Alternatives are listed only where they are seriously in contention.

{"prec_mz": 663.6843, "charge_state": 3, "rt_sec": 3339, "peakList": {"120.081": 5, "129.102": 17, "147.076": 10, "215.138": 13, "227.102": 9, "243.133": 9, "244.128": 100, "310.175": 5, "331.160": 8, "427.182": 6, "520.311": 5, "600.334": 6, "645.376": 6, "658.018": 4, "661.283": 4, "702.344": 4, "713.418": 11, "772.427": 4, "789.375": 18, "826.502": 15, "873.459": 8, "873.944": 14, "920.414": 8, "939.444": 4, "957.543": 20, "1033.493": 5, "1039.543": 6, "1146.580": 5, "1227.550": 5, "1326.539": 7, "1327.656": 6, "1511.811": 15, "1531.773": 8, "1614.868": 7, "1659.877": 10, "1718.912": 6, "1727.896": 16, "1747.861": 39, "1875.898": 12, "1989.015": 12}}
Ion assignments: 147.076 y1 +Q, 244.128 y2 +P, 331.160 y3 +S, 600.334 b6, 713.418 b7 +L, 826.502 b8 +L, 957.543 b9 +M, 1511.811 b14, 873.459 b16 2+ +FS, 227.102 y2-NH3, 661.283 y6-NH3, 1727.896 b16-H2O, 427.182 PEAE internal, 120.081 imm F
Top candidate: AVDKSVLLMKPEAEFSPQ
Confidence in the match: 90%
Competing matches: none
Modified residues: none
Molecular formula: C89H145N21O28S
Matched intensity: 50%
Bond coverage: 8 of 17
Protein: Pregnancy zone protein (LOC506828, F1MJK3)
Species: Bos taurus
Probable co-eluting peptide: LESQTYEVFEKDPIKY, 3+, precursor 663.67. Ions: 243.133 b2, 310.175 y2, 520.311 y4, 1039.543 y8, 1531.773 y12, 1875.898 y15

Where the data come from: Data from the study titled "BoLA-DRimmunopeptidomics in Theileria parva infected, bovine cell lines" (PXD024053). Species sampled: Bos taurus. A protease was not used on the sample before the peptides were measured.